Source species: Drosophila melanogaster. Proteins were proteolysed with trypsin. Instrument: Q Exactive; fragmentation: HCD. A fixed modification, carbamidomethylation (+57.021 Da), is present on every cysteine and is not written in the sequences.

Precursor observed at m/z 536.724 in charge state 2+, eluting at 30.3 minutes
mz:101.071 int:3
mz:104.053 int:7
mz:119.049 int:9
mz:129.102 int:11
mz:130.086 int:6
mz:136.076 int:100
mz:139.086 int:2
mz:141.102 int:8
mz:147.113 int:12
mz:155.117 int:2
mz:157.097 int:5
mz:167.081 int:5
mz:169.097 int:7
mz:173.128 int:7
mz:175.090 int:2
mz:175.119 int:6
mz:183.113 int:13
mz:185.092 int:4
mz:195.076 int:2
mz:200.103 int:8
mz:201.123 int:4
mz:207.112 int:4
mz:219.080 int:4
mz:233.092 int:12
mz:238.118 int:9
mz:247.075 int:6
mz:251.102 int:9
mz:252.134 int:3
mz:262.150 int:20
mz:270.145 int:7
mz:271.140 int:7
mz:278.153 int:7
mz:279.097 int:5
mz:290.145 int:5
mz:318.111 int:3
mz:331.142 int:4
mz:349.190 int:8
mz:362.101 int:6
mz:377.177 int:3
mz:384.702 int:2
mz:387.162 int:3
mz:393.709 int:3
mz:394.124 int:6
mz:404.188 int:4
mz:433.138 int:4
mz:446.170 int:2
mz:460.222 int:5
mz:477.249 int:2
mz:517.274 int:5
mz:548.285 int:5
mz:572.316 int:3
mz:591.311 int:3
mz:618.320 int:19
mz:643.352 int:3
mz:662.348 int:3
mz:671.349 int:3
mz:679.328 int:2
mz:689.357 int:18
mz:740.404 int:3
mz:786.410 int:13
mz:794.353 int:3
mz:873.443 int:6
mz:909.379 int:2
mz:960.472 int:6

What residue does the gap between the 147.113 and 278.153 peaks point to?
Peak-to-peak difference 131.040; matches methionine (M), residue mass 131.040.

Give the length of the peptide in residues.
It has 9 residues.

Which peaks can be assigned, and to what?
Imm-Y 136.076 | y1 147.113 | y1-18 129.102 | a2 251.102 | y3 349.190 | y2 278.153 | Imm-M 104.053 | internal-AQA 271.140 | internal-DDM 362.101 | y1-17 130.086 | b3 394.124 | y5 548.285 | y4-17 460.222 | b2 279.097 | internal-MAQ 331.142 | internal-DDMA 433.138 | internal-DMA 318.111 | Imm-Q 101.071 | y7 794.353 | y6 679.328 | y4 477.249 | y8 909.379 | internal-DMAQ 446.170

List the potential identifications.
YDDMAQAMK (99%)

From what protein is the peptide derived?
14-3-3 protein zeta (14-3-3zeta, P29310), residues 22 to 30.

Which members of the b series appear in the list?
b2 and b3.

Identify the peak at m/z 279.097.
Ion b2 is the peak at m/z 279.097: the first 2 residues (YD), charge 1+.